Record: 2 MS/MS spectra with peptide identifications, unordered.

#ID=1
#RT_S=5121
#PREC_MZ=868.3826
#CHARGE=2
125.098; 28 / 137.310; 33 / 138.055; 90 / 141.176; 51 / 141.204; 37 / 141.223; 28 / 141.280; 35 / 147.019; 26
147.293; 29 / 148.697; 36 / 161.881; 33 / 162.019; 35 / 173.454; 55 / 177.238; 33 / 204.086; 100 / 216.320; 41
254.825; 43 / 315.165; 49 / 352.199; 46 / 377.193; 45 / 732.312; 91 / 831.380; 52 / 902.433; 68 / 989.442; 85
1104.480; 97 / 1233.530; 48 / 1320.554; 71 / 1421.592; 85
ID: SNLTSEDSAVYYC(+57.02)AR [secure]
Matched peaks:
315.165	b3
732.312	y5
831.380	y6
902.433	y7
989.442	y8
1104.480	y9
1233.530	y10
1320.554	y11
1421.592	y12

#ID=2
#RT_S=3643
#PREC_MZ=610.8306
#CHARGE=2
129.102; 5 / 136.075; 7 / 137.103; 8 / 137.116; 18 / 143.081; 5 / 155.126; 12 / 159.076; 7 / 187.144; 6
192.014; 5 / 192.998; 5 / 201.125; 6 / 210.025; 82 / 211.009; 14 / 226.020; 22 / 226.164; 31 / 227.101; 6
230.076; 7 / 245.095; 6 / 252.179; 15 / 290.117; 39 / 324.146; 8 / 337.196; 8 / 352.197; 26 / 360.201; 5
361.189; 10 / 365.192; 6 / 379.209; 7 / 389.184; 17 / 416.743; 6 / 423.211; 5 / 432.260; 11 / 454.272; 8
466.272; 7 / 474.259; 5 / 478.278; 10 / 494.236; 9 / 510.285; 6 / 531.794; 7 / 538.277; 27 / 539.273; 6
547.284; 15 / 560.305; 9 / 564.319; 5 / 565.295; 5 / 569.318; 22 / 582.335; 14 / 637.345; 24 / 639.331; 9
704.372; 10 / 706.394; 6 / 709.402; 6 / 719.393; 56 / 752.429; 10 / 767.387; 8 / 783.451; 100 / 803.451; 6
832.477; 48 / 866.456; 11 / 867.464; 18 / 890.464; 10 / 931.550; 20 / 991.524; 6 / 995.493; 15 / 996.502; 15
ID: TGMVIHQVEAK(+8.01) [secure]
Matched peaks:
137.116	y1-H2O
155.126	y1
159.076	b2
226.164	y2
290.117	b3
337.196	y3-H2O
360.201	y6++
361.189	a4
365.192	int(HQV)
379.209	int(IHQ)
389.184	b4
416.743	y7++
454.272	y4
466.272	y8++
478.278	int(VIHQ)
494.236	int(HQVE)
531.794	y9++
560.305	y10++
564.319	y5-H2O
582.335	y5
639.331	b6
719.393	y6
767.387	b7
832.477	y7
866.456	b8
931.550	y8
995.493	b9
996.502	b9 M+1

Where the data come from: Protein digestion was performed with trypsin. Fragmentation by HCD; spectra measured on Orbitrap Fusion.